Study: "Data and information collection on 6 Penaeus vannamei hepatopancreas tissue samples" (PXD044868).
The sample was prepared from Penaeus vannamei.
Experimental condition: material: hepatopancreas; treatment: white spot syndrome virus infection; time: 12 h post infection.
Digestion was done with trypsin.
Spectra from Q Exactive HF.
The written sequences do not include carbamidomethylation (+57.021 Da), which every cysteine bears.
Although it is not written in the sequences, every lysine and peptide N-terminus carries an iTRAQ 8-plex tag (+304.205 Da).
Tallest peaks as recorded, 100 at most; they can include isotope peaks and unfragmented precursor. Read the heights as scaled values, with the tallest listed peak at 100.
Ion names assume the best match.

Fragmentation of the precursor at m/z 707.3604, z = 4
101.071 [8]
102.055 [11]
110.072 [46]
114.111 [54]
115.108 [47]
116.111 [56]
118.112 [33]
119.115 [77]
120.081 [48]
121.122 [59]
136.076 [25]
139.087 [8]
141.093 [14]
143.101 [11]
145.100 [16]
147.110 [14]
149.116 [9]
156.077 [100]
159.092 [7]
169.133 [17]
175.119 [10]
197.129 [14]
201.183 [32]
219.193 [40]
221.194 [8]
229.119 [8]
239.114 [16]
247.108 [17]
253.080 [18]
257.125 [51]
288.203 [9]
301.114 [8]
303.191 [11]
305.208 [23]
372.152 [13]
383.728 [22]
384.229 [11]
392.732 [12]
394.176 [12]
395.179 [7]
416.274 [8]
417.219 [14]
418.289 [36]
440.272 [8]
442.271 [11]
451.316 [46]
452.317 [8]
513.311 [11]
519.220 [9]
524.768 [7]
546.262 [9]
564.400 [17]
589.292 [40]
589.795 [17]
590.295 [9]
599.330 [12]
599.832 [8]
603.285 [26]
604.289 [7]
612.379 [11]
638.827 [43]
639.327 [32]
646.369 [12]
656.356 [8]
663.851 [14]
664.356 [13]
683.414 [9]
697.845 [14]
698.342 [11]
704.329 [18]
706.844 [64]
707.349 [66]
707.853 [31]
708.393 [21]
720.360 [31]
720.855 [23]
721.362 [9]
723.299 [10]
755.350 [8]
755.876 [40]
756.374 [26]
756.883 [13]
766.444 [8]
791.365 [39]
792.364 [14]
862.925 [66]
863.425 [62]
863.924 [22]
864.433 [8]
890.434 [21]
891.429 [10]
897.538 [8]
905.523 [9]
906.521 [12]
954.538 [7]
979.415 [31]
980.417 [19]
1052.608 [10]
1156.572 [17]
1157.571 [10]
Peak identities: 175.119 is y1, 417.219 is y4, 546.262 is y5, 603.285 is y6, 704.329 is y7, 791.365 is y8, 890.434 is y9, 524.768 is b6^2+, 589.292 is b7^2+, 638.827 is b8^2+, 720.360 is b9^2+, 755.876 is b10^2+, 862.925 is b12^2+, 372.152 is int(GEGQ), 101.071 is Q immonium, 102.055 is E immonium, 110.072 is H immonium, 136.076 is Y immonium, 114.111 is tag reporter, 115.108 is tag reporter, 116.111 is tag reporter, 118.112 is tag reporter, 119.115 is tag reporter, 121.122 is tag reporter, 589.795 is b7^2+ isotope, 590.295 is b7^2+ 2nd isotope, 604.289 is y6 isotope, 639.327 is b8^2+ isotope, 756.374 is b10^2+ isotope, 792.364 is y8 isotope, 863.425 is b12^2+ isotope, 863.924 is b12^2+ 2nd isotope, 864.433 is b12^2+ 3rd isotope
Possible identities:
  QTFETHEVYAVDVIVSTGEGQGR, very high
Chemical formula: C116[13C]7H192N33[15N]O42
Monoisotopic mass: 2825.4139 Da
Mass error: -0.5 ppm
Bond coverage: 13 of 22
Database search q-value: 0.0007
Source protein: Putative proliferation-associated protein 2G4 (C7M84_017621, A0A3R7QDZ5)
Protein positions: 213-235
Species: Penaeus vannamei
Observed mass: 2825.412 Da
Order not shown by the fragments: Q1-H6, V11-D12, V13-I14, G20-G22